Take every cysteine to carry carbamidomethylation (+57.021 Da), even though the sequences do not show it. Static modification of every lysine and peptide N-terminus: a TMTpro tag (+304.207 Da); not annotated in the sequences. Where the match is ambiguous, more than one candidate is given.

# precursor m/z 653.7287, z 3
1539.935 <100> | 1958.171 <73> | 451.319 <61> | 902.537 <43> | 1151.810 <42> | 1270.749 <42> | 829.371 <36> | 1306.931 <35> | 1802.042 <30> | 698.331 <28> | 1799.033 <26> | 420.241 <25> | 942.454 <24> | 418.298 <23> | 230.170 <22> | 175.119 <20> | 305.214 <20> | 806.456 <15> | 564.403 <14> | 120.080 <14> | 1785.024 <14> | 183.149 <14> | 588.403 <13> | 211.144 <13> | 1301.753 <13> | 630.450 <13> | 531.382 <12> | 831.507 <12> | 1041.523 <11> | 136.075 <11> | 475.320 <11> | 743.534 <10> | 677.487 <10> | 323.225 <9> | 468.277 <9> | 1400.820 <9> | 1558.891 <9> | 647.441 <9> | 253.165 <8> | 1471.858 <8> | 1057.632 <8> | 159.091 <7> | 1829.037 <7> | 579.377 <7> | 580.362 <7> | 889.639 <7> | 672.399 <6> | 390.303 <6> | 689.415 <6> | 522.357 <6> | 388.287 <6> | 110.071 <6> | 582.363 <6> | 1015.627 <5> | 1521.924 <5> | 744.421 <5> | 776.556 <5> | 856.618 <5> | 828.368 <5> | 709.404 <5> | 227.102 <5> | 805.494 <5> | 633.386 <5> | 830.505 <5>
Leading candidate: DLRPSALPFVASLIR
Certainty: almost certain, 99%
Competing matches: nothing close
Modified residues: only the fixed ones; Error: +0.3 ppm; Matched intensity: 32%; Protein: Transformation/transcription domain-associated protein (Trrap, A0A1D5RLL4); Protein positions: 1034-1048; Protein's organism: Mus musculus; Precursor neutral mass: 1958.164 Da; Order not fixed by the main ion series: L2-R3, P4-A6
Fragment annotation: F immonium 120.080, y1 175.119, tag ion 305.214, b1 420.241, b3-17 672.399, y7 805.494, y8 902.537, y9 1015.627, b7 1057.632, y12 1270.749, b9 1301.753, b10 1400.820, b11 1471.858, y14-18 1521.924, y14 1539.935, b12 1558.891
Probably mixed in: YDDMLVVPIIENTPEEK (4+), giving y1 451.319, y2 580.362, b3 698.331, y3 709.404, y4 806.456, b4 829.371, b5 942.454, b6 1041.523, y13 1785.024

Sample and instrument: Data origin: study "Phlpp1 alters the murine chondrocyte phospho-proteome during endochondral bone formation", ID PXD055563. Derived from Mus musculus. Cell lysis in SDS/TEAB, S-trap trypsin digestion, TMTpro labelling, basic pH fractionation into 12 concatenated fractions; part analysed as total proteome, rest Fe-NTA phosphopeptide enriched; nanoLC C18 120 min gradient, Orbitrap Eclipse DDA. Sample details: material: chondrocytes; extract: total protein (unenriched); fraction: 10. The peptides come from proteins digested with trypsin.